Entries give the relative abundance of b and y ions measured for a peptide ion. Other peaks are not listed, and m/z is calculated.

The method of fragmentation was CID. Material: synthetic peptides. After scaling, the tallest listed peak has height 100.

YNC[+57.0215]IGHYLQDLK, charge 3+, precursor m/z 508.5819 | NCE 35
147.113 3 [y(1)]
260.197 30 [y(2)]
278.114 13 [b(2)]
373.158 2 [b(6)++]
375.224 2 [y(3)]
390.219 2 [y(6)++]
438.144 6 [b(3)]
454.690 2 [b(7)++]
458.748 6 [y(7)++]
487.259 32 [y(8)++]
503.282 35 [y(4)]
543.801 17 [y(9)++]
551.228 3 [b(4)]
575.261 3 [b(9)++]
608.250 2 [b(5)]
616.366 4 [y(5)]
623.816 100 [y(10)++]
632.774 54 [b(10)++]
680.838 38 [y(11)++]
689.316 2 [b(11)++]
745.309 2 [b(6)]
779.430 4 [y(6)]
1021.456 2 [b(8)]

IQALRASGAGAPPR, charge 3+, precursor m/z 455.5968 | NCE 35
185.116 2 [y(3)++]
242.150 20 [b(2)]
272.172 1 [y(2)]
284.664 1 [y(6)++]
313.187 4 [b(3)]
369.224 21 [y(3)]
370.724 7 [b(7)++]
399.235 2 [b(8)++]
426.271 3 [b(4)]
434.754 14 [b(9)++]
440.262 5 [y(4)]
463.264 2 [b(10)++]
470.260 4 [y(10)++]
497.283 16 [y(5)]
498.783 13 [b(11)++]
526.802 10 [y(11)++]
562.320 100 [y(12)++]
568.320 2 [y(6)]
625.342 3 [y(7)]
626.349 20 [y(13)++]
740.441 2 [b(7)]
868.500 2 [b(9)]

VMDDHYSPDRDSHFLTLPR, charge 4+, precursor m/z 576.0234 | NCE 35
231.116 4 [b(2)]
272.172 5 [y(2)]
346.143 1 [b(3)]
362.529 1 [y(9)+++]
373.732 2 [y(6)++]
385.256 6 [y(3)]
414.563 6 [y(10)+++]
442.261 2 [y(7)++]
461.170 5 [b(4)]
486.303 100 [y(4)]
514.267 8 [y(13)+++]
519.213 26 [b(13)+++]
543.291 2 [y(9)++]
568.235 18 [b(14)+++]
568.622 16 [y(14)+++]
598.229 2 [b(5)]
599.388 30 [y(5)]
605.930 15 [b(15)+++]
608.756 4 [b(10)++]
614.308 31 [y(15)+++]
621.341 15 [y(10)++]
639.613 5 [b(16)+++]
652.650 20 [y(16)+++]
666.270 43 [b(11)++]
677.307 2 [b(17)+++]
690.992 40 [y(17)+++]
709.786 2 [b(12)++]
727.381 4 [y(12)++]
734.673 62 [y(18)+++]
746.456 14 [y(6)]
761.292 4 [b(6)]
770.897 9 [y(13)++]
778.315 62 [b(13)++]
851.849 18 [b(14)++]
1060.404 1 [b(9)]
1101.505 1 [y(18)++]

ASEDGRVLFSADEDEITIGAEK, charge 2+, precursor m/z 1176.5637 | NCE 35
404.214 11 [y(4)]
517.298 6 [y(5)]
567.283 2 [b(11)++]
616.269 3 [b(6)]
618.346 18 [y(6)]
715.337 4 [b(7)]
731.430 9 [y(7)]
811.352 2 [b(15)++]
828.421 11 [b(8)]
860.472 21 [y(8)]
867.894 2 [b(16)++]
918.418 1 [b(17)++]
946.984 3 [y(17)++]
975.489 100 [b(9)]
1003.471 3 [b(19)++]
1033.008 12 [y(19)++]
1062.521 8 [b(10)]
1097.529 1 [y(20)++]
1103.511 9 [b(21)++]
1104.542 33 [y(10)]
1133.559 10 [b(11)]
1141.045 5 [y(21)++]
1219.569 7 [y(11)]
1248.585 43 [b(12)]
1290.606 6 [y(12)]
1377.628 20 [b(13)]
1492.655 40 [b(14)]
1524.706 10 [y(14)]
1621.698 16 [b(15)]
1637.791 5 [y(15)]
1734.782 25 [b(16)]
1736.859 4 [y(16)]
1835.829 8 [b(17)]
1948.913 31 [b(18)]
1949.981 3 [y(18)]